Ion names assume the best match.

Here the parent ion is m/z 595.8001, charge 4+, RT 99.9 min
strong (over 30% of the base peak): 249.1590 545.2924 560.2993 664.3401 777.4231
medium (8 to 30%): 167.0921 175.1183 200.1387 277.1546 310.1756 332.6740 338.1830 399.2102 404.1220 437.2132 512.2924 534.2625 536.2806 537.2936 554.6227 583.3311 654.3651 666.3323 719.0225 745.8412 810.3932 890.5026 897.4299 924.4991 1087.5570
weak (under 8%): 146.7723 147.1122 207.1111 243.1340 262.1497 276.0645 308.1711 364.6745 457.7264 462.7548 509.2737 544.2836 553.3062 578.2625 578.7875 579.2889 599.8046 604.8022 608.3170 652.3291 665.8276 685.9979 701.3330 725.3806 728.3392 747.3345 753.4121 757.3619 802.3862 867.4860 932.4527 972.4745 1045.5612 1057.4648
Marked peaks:
  175.1183 y1+ +R
  262.1497 y2+ +S
  399.2102 y3+ +H
  512.2924 y4+ +L
  583.3311 y5+ +A
  654.3651 y6+ +A
  867.4860 y8+ +NV
  924.4991 y9+ +G
  462.7548 y9++
  1087.5570 y10+ +Y
  544.2836 y10++
  608.3170 y11++ +Q
  665.8276 y12++ +D
  745.8412 y13++ +C(cam)
  802.3862 y14++ +L
  308.1711 b2+ +H(cam)L
  437.2132 b3+ +E
  536.2806 b4+ +V
  664.3401 b5+ +Q
  332.6740 b5++
  777.4231 b6+ +L
  890.5026 b7+ +L
  757.3619 b12++
  599.8046 y11-NH3++
  167.0921 a1+
  243.1340 internal LE
  276.0645 internal C(cam)D
  338.1830 internal LHS
  404.1220 internal C(cam)DQ
  666.3323 y12++ M+1
Hits: {"H(cam)LEVQLLC(cam)DQYGNVAALHSR": "55%", "(cam)-HLEVQLLC(cam)DQYGNVAALHSR": "20%"}
The fragments leave the site open.

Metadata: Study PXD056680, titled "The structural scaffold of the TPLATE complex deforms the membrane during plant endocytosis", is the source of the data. Species of origin: Arabidopsis thaliana. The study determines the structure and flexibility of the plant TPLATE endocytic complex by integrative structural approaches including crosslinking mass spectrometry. Digestion enzyme: trypsin.